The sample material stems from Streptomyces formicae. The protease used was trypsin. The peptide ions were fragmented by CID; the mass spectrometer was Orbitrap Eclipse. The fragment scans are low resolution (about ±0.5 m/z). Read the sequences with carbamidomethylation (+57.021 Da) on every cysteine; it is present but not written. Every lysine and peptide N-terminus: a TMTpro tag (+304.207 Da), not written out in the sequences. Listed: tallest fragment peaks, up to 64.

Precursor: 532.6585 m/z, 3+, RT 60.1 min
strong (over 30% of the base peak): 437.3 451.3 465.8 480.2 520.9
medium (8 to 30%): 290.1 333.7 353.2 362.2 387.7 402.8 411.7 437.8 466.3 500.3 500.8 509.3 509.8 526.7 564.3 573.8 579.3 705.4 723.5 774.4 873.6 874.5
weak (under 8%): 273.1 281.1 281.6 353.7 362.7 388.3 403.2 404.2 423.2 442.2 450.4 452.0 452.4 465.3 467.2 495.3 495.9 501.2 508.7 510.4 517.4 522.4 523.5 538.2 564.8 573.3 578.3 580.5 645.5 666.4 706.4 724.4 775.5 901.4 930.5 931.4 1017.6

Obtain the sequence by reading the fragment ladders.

In neutral form, the 3+ precursor at m/z 532.6585 has a mass of 1594.954 Da.

In the y series, reading runs from the C-terminus and begins at water plus a proton (19.018):
y1 451.3: +432.3 = K(+304.21)
y2 579.3: +128.0 = Q
y3 666.4: +87.1 = S
y4 723.5: +57.1 = G
MH+ - last y ion: 872.5 = residues not identified by this step

Starting from a proton (1.007), the b series reads from the N-terminus:
b1 404.2: +403.2 = V with the terminal +304.21
b2 517.4: +113.2 = L/I
b3 645.5: +128.1 = Q
b4 774.4: +128.9 = E
b5 873.6: +99.2 = V
b6 930.5: +56.9 = G
b7 1017.6: +87.1 = S
From the end of the b ladder to the whole peptide (MH+, less water): 560.4 = a gap that could be K(+304.21) + Q

The matching sequence is VIQEVGSQK, which has a calculated mass of 1594.954 Da. These steps cannot tell L from I.

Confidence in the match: high
Interpreted peaks:
mz,ion
290.1,y2++
333.7,y3++
353.2,y4-H2O++
362.2,y4++
387.7,b4++
402.8,y5-H2O++
404.2,b1
411.7,y5++
437.3,b5++
451.3,y1
465.8,b6++
500.3,b7-H2O++ or b2-NH3
509.3,b7++
517.4,b2
526.7,prec-H2O+++
564.3,b8-H2O++
573.8,b8++
579.3,y2
580.5,y2 isotope
645.5,b3
666.4,y3
705.4,y4-H2O
723.5,y4
724.4,y4 isotope
774.4,b4
775.5,b4 isotope
873.6,b5
874.5,b5 isotope
930.5,b6
931.4,b6 isotope
1017.6,b7